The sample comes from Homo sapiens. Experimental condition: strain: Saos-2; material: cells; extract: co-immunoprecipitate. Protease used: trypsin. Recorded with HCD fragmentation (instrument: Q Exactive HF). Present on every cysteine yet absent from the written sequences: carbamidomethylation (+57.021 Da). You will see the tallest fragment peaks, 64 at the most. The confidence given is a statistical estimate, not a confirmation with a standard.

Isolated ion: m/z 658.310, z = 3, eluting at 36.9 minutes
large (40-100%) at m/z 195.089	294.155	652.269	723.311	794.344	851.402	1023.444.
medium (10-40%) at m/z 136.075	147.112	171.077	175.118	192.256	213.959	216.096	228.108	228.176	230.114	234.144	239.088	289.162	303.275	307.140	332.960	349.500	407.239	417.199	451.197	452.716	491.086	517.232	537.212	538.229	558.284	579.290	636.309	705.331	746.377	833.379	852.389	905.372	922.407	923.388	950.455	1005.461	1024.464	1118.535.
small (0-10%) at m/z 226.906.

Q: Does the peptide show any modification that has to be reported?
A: Yes, the peptide bears deamidation on N6.

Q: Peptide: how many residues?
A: Number of residues: 20.

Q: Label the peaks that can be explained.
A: 147.112 = y1, 234.144 = y2, 451.197 = y4, 538.229 = y5, 652.269 = y6, 723.311 = y7, 794.344 = y8, 922.407 = y9, 1023.444 = y10, 195.089 = b2, 294.155 = b3, 407.239 = b4, 579.290 = b6, 636.309 = b7, 851.402 = b9, 950.455 = b10, 905.372 = y9-NH3, 705.331 = b8-H2O, 833.379 = b9-H2O, 417.199 = b9-H2O²⁺, 216.096 = internal SQ, 230.114 = internal TQ

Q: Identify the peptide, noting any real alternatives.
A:
1. GHVLGN(deam)GSQVTQAANSGCSK (fairly confident, 95%)

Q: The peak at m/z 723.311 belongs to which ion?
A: It is y7 at m/z 723.311: the last 7 residues (ANSGCSK), charge 1+.

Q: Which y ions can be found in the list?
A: y1, y2, y4, y5, y6, y7, y8, y9 and y10.

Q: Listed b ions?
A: b2, b3, b4, b6, b7, b9 and b10.